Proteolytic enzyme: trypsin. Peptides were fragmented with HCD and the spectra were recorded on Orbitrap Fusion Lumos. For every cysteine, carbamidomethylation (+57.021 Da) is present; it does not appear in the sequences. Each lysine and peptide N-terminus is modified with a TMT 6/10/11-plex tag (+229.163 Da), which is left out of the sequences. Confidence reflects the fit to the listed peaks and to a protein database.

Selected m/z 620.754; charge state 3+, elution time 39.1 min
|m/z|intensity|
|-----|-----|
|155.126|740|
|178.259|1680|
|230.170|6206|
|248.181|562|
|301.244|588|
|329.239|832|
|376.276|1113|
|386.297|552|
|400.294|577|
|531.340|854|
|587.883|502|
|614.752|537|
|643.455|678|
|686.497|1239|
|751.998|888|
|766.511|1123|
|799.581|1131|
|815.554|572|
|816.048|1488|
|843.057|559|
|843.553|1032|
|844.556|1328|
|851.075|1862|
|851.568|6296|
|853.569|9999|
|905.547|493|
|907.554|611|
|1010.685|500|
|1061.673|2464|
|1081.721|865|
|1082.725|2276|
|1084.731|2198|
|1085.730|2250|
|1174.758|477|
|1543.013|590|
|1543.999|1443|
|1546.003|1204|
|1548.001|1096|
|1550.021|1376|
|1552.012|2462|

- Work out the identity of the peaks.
  376.276	y1+ +K
1061.673	y6+
531.340	y6++
1174.758	y7+ +L
587.883	y7++
766.511	y8++ +K
329.239	b1+ +V
686.497	b2+ +K
799.581	b3+ +L
400.294	b3++
301.244	a1+
614.752	prec-H2O+++
230.170	cleaved tag

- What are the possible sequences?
  VKLPSGSKK
Conf.: almost certain, 99%
Other contenders: none

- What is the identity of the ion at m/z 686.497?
  The peak at m/z 686.497 comes from b2+, that is, the first 2 residues (VK), charge 1+.

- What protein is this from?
  Large ribosomal subunit protein uL2 (Rpl8, A0A8C2QD22), residues 148 to 156; the same sequence is also encoded elsewhere (other genes: 3).

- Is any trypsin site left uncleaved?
  The sequence shows 2: after K2 and K8.